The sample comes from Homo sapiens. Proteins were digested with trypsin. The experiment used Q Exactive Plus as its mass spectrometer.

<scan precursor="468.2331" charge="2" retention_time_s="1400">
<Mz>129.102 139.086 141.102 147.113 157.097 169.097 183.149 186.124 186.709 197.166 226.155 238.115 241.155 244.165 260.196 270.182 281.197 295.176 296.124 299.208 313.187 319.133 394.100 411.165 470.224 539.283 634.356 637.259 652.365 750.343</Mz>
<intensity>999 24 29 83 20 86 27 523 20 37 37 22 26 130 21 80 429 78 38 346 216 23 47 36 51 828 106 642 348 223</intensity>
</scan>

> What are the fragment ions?
129.10: y1-H2O | 147.11: y1 | 169.10: b2-NH3 | 186.12: b2 | 226.16: y2-H2O | 244.17: y2 | 281.20: b3-H2O | 299.21: b3 | 313.19: y3-H3PO4 | 319.13: y5^2 | 394.10: internal-PES[+79.9663] | 411.17: y3 | 539.28: y5-H3PO4 | 637.26: y5 | 652.37: y6-H3PO4 | 750.34: y6

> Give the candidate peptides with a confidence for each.
GKLPES[+79.9663]PK
Estimated probability: 99%
Alternatives: none

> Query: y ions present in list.
y1, y2, y3, y5 and y6.

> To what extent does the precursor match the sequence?
Theoretical m/z 468.2335; mass error -0.9 ppm.

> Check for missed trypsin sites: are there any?
1 found, after K2.